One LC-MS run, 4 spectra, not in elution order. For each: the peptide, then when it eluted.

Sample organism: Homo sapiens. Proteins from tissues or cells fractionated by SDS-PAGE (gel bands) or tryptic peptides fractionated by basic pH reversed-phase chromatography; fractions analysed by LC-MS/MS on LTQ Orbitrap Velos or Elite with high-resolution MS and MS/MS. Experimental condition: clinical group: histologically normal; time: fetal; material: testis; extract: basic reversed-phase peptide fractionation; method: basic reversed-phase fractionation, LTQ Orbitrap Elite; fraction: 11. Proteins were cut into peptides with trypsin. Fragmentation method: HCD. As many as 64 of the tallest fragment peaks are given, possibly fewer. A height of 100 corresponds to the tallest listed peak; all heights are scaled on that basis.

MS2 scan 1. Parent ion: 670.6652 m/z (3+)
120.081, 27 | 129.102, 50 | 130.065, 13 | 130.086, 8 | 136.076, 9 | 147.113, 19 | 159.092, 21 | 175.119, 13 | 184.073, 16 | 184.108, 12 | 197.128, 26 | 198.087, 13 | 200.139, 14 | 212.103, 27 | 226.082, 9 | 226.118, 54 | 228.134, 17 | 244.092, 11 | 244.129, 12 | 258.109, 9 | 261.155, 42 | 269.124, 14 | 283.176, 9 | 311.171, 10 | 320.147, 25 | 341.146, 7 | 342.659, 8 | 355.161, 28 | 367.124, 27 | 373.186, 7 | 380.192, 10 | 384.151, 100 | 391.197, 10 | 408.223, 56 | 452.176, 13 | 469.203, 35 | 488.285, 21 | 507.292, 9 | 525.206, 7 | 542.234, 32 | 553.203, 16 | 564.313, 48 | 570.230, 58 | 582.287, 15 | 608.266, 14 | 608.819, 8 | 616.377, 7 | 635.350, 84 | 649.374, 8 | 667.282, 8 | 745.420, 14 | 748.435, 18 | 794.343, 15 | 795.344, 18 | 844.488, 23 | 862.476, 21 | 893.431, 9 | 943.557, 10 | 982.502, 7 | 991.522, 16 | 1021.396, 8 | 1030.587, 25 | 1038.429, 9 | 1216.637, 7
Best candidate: [Gln->pyro-Glu]-QLPNGDWPQENIAGVFNK
Assignment confidence: 99%
Not ruled out: none close
Interpreted peaks:
120.081  immonium F
129.102  y1-H2O
130.086  y1-NH3
147.113  y1
159.092  immonium W
197.128  a2
228.134  int(AGV)
244.129  y2-NH3
261.155  y2
269.124  int(PNG)
355.161  int(PQE)
384.151  int(PNGD)
391.197  y3-NH3
408.223  y3
469.203  int(PQEN)
507.292  y4
564.313  y5
570.230  int(PNGDW)
582.287  int(PQENI)
608.266  b6
608.819  y11++
635.350  y6
667.282  int(PNGDWP)
748.435  y7
794.343  b7
862.476  y8
893.431  y16++
991.522  y9
1216.637  y11
Recorded at 63.5 min

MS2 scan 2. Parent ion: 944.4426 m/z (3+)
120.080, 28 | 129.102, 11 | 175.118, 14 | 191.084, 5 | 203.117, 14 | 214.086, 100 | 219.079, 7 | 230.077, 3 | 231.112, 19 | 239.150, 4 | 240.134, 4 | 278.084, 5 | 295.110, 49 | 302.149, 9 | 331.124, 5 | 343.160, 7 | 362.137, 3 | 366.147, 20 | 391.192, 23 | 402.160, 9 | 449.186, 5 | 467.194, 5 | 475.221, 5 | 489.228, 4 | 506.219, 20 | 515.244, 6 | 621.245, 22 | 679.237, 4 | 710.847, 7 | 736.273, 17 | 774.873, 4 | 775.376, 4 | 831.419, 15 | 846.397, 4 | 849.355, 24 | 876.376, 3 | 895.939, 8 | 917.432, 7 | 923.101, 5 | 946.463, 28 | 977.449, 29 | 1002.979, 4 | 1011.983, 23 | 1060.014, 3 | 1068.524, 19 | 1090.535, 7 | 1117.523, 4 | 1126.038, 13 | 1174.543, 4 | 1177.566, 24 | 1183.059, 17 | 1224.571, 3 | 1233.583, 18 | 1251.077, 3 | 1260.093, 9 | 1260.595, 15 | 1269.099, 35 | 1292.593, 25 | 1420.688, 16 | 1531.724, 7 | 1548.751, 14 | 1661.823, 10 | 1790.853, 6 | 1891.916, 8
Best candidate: FM[Oxidation]ATNDLMTELQKDSIKLDDDSER
Assignment confidence: 99%
Not ruled out: none close
Interpreted peaks:
120.080  immonium F
175.118  y1
191.084  int(M[Oxidation]A-CO)
219.079  int(M[Oxidation]A)
230.077  int(ND)
231.112  b2-CH4SO
295.110  b2
302.149  b3-CH4SO
331.124  int(TND)
343.160  int(NDL)
362.137  int(MTE)
366.147  b3
391.192  y3
402.160  int(ATND)
449.186  b4-H2O
467.194  b4
475.221  int(LMTE)
489.228  y8++
506.219  y4
621.245  y5
679.237  b6-NH3
710.847  y12++
736.273  y6
774.873  y13++
775.376  y13++ M+1
831.419  y14++
849.355  y7
895.939  y15++
923.101  p-CH4SO+++
946.463  y16++
977.449  y8
1002.979  y17-H2O++
1011.983  y17++
1060.014  y18-NH3++
1068.524  y18++
1090.535  y9
1117.523  y19-NH3++
1126.038  y19++
1174.543  y20-NH3++
1177.566  y10
1183.059  y20++
1224.571  y21-H2O++
1233.583  y21++
1260.093  y22-H2O++
1260.595  y22-NH3++
1269.099  y22++
1292.593  y11
1420.688  y12
1531.724  y13-NH3
1548.751  y13
1661.823  y14
1790.853  b16-CH4SO
1891.916  y16
Recorded at 53.4 min

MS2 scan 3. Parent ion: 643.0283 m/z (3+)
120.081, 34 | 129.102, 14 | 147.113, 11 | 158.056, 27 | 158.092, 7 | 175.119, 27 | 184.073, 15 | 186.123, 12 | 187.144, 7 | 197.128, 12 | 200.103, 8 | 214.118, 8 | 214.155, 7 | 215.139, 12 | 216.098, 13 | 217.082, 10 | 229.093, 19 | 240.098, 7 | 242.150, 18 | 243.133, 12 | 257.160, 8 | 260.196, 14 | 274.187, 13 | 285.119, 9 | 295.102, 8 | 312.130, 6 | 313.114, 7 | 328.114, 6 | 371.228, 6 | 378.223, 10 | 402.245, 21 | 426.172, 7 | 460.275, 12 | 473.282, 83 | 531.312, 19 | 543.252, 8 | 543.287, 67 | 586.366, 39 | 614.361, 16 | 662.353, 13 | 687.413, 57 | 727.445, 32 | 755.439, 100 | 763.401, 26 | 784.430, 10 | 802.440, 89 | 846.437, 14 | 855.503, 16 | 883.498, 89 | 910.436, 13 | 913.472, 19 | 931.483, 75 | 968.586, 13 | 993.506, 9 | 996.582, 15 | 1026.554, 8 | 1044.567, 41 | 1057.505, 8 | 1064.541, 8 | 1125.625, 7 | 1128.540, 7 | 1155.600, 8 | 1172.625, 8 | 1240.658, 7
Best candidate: [Carbamyl]-LRTEVIQLEDTLAQVR
Assignment confidence: 99%
Not ruled out: none close
Interpreted peaks:
129.102  a1
158.092  y1-NH3
175.119  y1
187.144  int(TL-CO)
197.128  int(TL-H2O)
200.103  int(AQ)
214.155  int(IQ-CO)
215.139  int(TL)
217.082  int(DT)
242.150  int(IQ)
243.133  int(LE)
257.160  y2-NH3
274.187  y2
378.223  b6++
402.245  y3
473.282  y4
543.287  b4
586.366  y5
662.353  b11-H2O++
687.413  y6
727.445  a6
755.439  b6
784.430  y7-H2O
802.440  y7
855.503  a7
883.498  b7
913.472  y8-H2O
931.483  y8
968.586  a8
996.582  b8
1026.554  y9-H2O
1044.567  y9
1125.625  b9
1155.600  y10-NH3
1172.625  y10
1240.658  b10
Recorded at 73.2 min

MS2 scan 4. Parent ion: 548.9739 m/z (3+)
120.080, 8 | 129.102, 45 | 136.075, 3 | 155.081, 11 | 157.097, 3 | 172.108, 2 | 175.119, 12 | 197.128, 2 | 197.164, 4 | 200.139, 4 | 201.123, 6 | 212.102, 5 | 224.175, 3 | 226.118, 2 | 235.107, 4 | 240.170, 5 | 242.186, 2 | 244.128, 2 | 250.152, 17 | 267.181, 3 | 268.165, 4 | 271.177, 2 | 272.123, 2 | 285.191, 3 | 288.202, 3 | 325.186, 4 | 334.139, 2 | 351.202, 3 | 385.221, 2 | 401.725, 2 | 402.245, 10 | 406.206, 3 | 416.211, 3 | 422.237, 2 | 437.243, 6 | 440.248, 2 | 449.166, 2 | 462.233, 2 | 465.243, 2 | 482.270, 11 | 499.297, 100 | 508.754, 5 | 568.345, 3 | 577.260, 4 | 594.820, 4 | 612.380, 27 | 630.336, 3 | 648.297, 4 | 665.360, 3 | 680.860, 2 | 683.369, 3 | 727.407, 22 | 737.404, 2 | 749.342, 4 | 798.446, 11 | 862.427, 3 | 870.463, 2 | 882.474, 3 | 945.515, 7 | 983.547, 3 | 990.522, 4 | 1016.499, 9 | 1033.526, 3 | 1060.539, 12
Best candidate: [Carbamyl]-KLTAKDFADIPNLR
Assignment confidence: 99%
Not ruled out: none close
Interpreted peaks:
120.080  immonium F
172.108  b1
175.119  y1
200.139  int(AK)
212.102  int(PN)
244.128  int(KD)
250.152  y4++
267.181  b2-H2O
268.165  b2-NH3
271.177  y2-NH3
285.191  b2
288.202  y2
325.186  int(IPN)
334.139  int(DFA)
385.221  y3-NH3
402.245  y3
416.211  int(TAKD)
440.248  b4-NH3
449.166  int(DFAD)
462.233  int(AKDF)
482.270  y4-NH3
499.297  y4
508.754  b9-NH3++
568.345  b5-NH3
594.820  y10++
612.380  y5
630.336  y11++
680.860  y12++
683.369  b6-NH3
727.407  y6
737.404  y13++
798.446  y7
945.515  y8
1016.499  b9-NH3
1033.526  b9
1060.539  y9
Recorded at 45.7 min